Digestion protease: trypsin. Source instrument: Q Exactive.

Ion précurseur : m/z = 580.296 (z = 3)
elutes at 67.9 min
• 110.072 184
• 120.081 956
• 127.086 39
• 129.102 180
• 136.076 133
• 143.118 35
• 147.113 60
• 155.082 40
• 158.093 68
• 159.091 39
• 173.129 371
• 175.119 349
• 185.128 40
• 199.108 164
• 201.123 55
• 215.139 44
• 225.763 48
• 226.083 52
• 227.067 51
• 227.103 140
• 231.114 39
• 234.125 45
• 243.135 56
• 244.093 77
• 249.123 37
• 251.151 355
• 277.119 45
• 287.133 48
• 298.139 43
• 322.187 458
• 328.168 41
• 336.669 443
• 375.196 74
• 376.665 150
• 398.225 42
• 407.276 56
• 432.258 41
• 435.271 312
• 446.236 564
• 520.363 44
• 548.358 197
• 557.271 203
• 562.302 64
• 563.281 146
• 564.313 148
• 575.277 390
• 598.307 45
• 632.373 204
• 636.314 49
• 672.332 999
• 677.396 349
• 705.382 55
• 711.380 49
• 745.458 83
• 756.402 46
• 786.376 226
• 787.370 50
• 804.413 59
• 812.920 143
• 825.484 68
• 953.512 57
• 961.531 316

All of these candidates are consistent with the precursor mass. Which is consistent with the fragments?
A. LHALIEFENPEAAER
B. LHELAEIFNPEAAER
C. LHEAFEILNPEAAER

Answer: A
Series b and y, matched ions: 13 for A, 10 for B and 10 for C.

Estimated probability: 0.99
Ions assigned: 110.072: imm H; 120.081: imm F; 158.093: y1-NH3+; 175.119: y1+; 185.128: int. AL; 199.108: int. PE-CO; 215.139: int. IE-CO; 226.083: int. EN-H2O; 227.103: int. PE; 243.135: int. IE; 244.093: int. EN; 249.123: int. EF-CO; 251.151: b2+; 277.119: int. EF; 287.133: y2-NH3+; 298.139: int. PEA; 322.187: b3+; 336.669: y6++; 375.196: y3+; 407.276: a4+; 435.271: b4+; 446.236: y4+; 520.363: a5+; 548.358: b5+; 557.271: y5-H2O+; 575.277: y5+; 672.332: y6+; 677.396: b6+; 786.376: y7+; 953.512: b8+